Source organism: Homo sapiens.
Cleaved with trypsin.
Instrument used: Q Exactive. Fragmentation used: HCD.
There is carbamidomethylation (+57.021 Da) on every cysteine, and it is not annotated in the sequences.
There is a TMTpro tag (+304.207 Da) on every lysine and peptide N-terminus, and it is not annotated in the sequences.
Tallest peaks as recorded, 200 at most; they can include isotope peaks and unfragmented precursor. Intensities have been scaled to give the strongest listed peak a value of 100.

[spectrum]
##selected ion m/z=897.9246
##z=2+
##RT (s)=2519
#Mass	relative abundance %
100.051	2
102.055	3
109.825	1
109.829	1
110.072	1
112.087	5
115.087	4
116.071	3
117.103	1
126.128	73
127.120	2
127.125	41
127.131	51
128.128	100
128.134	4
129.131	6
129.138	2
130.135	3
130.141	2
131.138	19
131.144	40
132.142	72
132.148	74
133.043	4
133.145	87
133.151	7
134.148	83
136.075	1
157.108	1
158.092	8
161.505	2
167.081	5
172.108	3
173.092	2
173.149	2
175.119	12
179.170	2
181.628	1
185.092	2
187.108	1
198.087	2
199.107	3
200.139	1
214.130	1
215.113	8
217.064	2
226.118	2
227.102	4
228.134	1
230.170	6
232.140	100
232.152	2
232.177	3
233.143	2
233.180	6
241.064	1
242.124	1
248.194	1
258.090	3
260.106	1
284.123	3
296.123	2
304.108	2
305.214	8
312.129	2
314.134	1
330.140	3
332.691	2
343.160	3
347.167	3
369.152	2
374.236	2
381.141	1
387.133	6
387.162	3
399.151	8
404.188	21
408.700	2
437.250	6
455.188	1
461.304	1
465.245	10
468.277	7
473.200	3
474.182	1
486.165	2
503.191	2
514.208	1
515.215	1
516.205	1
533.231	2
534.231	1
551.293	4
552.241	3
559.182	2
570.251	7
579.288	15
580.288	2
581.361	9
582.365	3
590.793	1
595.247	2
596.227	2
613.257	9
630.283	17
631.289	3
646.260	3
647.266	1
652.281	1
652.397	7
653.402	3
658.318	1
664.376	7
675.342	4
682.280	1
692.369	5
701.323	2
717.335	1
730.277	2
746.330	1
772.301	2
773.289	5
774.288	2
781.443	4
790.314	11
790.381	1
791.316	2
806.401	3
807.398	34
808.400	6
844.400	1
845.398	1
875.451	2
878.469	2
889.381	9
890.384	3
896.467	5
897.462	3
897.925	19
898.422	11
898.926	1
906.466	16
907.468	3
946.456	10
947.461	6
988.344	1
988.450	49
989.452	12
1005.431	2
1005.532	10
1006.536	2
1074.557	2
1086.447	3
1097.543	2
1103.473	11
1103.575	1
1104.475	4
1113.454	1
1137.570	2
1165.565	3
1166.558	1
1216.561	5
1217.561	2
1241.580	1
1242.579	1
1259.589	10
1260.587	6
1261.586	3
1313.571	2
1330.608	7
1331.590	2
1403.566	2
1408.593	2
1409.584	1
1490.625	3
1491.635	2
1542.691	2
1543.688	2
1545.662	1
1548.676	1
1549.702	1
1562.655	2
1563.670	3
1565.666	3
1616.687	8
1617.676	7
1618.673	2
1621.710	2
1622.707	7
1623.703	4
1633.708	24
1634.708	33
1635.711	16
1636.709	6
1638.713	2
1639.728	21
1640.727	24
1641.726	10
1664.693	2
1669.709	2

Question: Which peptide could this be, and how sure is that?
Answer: CNIDVVCPEGDGR - very high, 99%

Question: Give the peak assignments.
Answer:
tag reporter	128.128
y(2)	232.140
tag reporter	133.145
tag reporter	134.148
tag reporter	132.148
tag reporter	126.128
tag reporter	132.142
tag reporter	127.131
y(9)	988.450
tag reporter	127.125
tag reporter	131.144
b(4)	807.398
y(4)	404.188
precursor++	897.925
tag reporter	131.138
y(6)	630.283
b(5)	906.466
b(2)	579.288
y(9) M+1	989.452
y(1)	175.119
y(7)	790.314
precursor++ M+1	898.422
y(10)	1103.473
b(1)	465.245
b(6)	1005.532
y(6)-NH3	613.257
y(8)	889.381
y(2)-NH3	215.113
y(1)-NH3	158.092
internal PEGD	399.151
cleaved tag	305.214
tag reporter	133.151
y(12)	1330.608
a(3)	664.376
internal CPE	387.133
b(4) M+1	808.400
tag reporter	129.131
a(1)	437.250
y(11)	1216.561
R-NH3 immonium	112.087
b(3)	692.369
y(7)-NH3	773.289
C(cam) immonium	133.043
internal PE	227.102
y(10) M+1	1104.475
a(2)	551.293
tag reporter	128.134
b(3)-NH3	675.342
y(8) M+1	890.384
b(5) M+1	907.468
b(7)	1165.565
y(4)-NH3	387.162
y(6) M+1	631.289
tag reporter	130.135
internal PEG	284.123
y(10)-NH3	1086.447
y(3)-NH3	330.140
internal CP	258.090
y(3)	347.167
E immonium	102.055
internal NID	343.160
y(10)++	552.241
internal PE-CO	199.107
b(6) M+1	1006.536
tag reporter	129.138
b(2) M+1	580.288
y(2) M+1	233.143
tag reporter	130.141
y(12)-NH3	1313.571
a(5)	878.469
y(5)	533.231
y(11) M+1	1217.561
y(7) M+1	791.316
y(7)-H2O	772.301
y(7)-NH3 M+1	774.288
a(7)	1137.570
tag reporter	127.120
y(1)-H2O	157.108
internal NI-CO	200.139
y(5) M+1	534.231
precursor++ M+2	898.926
internal VC	260.106
internal NI	228.134
y(5)-NH3	516.205
y(2)-H2O	214.130
b(7) M+1	1166.558

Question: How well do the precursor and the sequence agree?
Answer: From the calculated m/z, 897.9253, an error of -0.8 ppm follows.

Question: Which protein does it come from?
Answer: Protease 1 (P15636, Achromobacter lyticus), residues 211 to 223.

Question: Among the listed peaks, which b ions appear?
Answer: b1, b2, b3, b4, b5, b6 and b7.

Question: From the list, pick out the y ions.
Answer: y1, y2, y3, y4, y5, y6, y7, y8, y9, y10, y11 and y12.